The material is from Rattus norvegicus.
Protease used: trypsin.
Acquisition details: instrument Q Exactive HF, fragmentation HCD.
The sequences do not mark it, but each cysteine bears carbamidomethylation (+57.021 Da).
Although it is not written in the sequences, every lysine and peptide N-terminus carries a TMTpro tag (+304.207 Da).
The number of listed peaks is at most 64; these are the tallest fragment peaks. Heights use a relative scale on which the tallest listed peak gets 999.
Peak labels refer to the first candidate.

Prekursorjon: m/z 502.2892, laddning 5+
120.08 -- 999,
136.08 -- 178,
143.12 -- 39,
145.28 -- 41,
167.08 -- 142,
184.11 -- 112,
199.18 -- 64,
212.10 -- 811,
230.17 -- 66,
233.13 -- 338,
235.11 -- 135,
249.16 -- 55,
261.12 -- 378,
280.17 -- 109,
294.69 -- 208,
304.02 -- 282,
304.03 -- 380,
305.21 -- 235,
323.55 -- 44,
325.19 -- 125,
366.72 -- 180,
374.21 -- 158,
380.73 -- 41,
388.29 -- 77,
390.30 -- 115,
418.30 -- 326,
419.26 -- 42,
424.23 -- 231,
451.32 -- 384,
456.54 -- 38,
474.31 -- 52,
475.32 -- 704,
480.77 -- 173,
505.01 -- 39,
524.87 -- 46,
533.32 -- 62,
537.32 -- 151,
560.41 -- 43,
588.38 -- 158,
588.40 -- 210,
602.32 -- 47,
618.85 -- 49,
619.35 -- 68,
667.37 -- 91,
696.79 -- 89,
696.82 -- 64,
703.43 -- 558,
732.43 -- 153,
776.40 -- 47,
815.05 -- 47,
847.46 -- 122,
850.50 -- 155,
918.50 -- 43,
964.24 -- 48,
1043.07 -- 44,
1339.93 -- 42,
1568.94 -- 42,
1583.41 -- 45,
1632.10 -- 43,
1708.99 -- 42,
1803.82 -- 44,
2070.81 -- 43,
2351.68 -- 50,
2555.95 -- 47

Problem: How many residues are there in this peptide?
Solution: The peptide is 17 residues long.

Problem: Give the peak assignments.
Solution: y1+ +K 451.32 | y2+ +H 588.38 | y2++ 294.69 | y4+ +GS 732.43 | y4++ 366.72 | y5+ +D 847.46 | y5++ 424.23 | y6++ +I 480.77 | y7++ +L 537.32 | y8++ +Y 618.85 | y9++ +P 667.37 | b1+ +L 418.30 | b2+ +G 475.32 | b3+ +L 588.40 | b4+ +D 703.43 | b5+ +F 850.50 | a1+ 390.30 | a3+ 560.41 | internal PN-CO 184.11 | internal PN 212.10 | internal PY-CO 233.13 | internal PY 261.12 | internal PNL 325.19 | internal LPY 374.21 | internal PYLID 602.32 | F immonium 120.08 | Y immonium 136.08 | tag ion 305.21 | y8++ iso1 619.35

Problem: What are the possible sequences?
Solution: LGLDFPNLPYLIDGSHK (0.99)

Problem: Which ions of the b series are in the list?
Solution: b1, b2, b3, b4 and b5.

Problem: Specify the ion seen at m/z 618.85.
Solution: m/z 618.85 is identified as y8++, representing the last 8 residues (YLIDGSHK), charge 2+.